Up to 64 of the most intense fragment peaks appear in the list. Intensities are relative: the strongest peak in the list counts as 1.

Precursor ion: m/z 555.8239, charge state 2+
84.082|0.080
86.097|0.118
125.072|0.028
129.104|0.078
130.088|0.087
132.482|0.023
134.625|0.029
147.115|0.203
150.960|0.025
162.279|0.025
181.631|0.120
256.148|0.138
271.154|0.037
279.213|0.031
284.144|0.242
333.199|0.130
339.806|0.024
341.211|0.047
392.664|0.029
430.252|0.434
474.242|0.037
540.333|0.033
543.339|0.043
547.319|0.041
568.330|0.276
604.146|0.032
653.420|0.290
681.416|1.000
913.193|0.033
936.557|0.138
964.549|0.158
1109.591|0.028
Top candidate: RNPSLLPWK
Confidence: 99%
Molecular formula: C52H83N15O12
Monoisotopic mass: 1109.6346 Da
Error: -1.2 ppm
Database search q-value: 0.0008
Peptide ends: one end was not made by the enzyme
Order not fixed by the main ion series: R1-N2, P3-L5
Ion assignments: 147.115 y1, 333.199 y2, 430.252 y3, 543.339 y4, 271.154 b2, 568.330 b5, 681.416 b6, 341.211 b6^2, 964.549 b8, 129.104 y1-18, 130.088 y1-17, 936.557 y8-18, 540.333 a5, 653.420 a6, 547.319 p-17^2, 256.148 int PW-28, 284.144 int PW, 84.082 Imm-K-17, 86.097 Imm-L/I

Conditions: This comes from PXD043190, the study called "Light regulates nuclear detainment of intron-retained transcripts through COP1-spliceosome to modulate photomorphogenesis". Sample organism: Arabidopsis thaliana. Cleaved with trypsin. Measured on Orbitrap Fusion (HCD).